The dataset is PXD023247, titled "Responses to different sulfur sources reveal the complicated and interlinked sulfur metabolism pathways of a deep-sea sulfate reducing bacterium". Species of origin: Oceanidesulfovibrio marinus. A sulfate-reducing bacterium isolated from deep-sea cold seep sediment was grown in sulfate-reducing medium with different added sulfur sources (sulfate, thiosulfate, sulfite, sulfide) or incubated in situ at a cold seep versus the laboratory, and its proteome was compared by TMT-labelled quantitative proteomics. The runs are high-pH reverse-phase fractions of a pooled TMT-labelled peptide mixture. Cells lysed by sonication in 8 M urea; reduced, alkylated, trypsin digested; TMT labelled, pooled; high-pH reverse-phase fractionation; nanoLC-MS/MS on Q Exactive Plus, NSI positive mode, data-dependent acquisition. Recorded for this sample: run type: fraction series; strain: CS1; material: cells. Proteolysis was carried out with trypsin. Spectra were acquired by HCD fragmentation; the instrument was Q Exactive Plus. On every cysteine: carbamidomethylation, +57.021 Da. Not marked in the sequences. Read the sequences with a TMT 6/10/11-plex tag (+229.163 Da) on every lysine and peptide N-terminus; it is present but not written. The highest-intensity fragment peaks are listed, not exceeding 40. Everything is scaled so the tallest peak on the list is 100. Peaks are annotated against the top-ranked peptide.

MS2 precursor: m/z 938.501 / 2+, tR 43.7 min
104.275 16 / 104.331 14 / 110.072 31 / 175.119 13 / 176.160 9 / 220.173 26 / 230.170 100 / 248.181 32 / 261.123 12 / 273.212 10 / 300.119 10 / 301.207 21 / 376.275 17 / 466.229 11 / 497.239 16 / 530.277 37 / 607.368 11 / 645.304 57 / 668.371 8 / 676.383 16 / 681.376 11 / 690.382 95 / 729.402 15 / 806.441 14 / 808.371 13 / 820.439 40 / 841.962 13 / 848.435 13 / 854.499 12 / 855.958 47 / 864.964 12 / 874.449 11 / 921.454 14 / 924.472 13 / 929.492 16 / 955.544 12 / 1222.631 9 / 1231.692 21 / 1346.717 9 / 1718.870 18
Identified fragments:
497.239  y4
854.499  y5
955.544  y6
1231.692  y8
1346.717  y9
301.207  b1
530.277  b4
645.304  b5
808.371  b6
921.454  b7
690.382  b9^2
820.439  b11^2
855.958  b12^2
681.376  b9-H2O^2
273.212  a1
929.492  parent-H2O^2
261.123  PY internal
230.170  intact tag
Shortlist:
1. AGGDDYLTKPYAF [99%]
Modified residues: only the fixed ones
Chemical formula: C82[13C]8H132N16[15N]2O25
Calculated monoisotopic mass: 1874.9820 Da
Matched intensity: 62%
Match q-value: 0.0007
Protein: DNA-binding response regulator (DQK91_11650, A0A6P1ZIN5)
Location: 93-105
Termini: one end was not made by the enzyme